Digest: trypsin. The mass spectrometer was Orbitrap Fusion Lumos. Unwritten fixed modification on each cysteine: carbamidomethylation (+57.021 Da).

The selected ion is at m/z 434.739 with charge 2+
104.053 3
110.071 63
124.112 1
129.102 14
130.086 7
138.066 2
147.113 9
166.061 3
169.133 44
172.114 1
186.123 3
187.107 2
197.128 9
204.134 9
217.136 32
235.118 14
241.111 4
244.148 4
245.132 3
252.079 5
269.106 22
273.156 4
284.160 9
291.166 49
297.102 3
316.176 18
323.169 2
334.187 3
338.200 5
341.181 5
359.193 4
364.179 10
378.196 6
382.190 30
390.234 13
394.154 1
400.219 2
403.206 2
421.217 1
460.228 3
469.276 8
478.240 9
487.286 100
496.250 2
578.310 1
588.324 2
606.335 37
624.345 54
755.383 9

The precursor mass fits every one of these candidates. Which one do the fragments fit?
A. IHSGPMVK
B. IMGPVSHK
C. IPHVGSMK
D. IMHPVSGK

IMHPVSGK (D). Matched b and y ions by option: 3 for A, 5 for B, 3 for C and 12 for D.

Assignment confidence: confident
Peak identities:
104.053 → immonium M
110.071 → immonium H
129.102 → y1-H2O
130.086 → y1-NH3
147.113 → y1
169.133 → int PV-CO
186.123 → y2-H2O
187.107 → y2-NH3
197.128 → int PV
204.134 → y2
217.136 → a2
235.118 → int HP
241.111 → int MH-CO
244.148 → y5^2
245.132 → b2
269.106 → int MH
273.156 → y3-H2O
284.160 → int PVS
291.166 → y3
334.187 → int HPV
341.181 → int PVSG
364.179 → b3-H2O
378.196 → y7^2
382.190 → b3
390.234 → y4
421.217 → int HPVS
469.276 → y5-H2O
487.286 → y5
578.310 → b5
606.335 → y6-H2O
624.345 → y6
755.383 → y7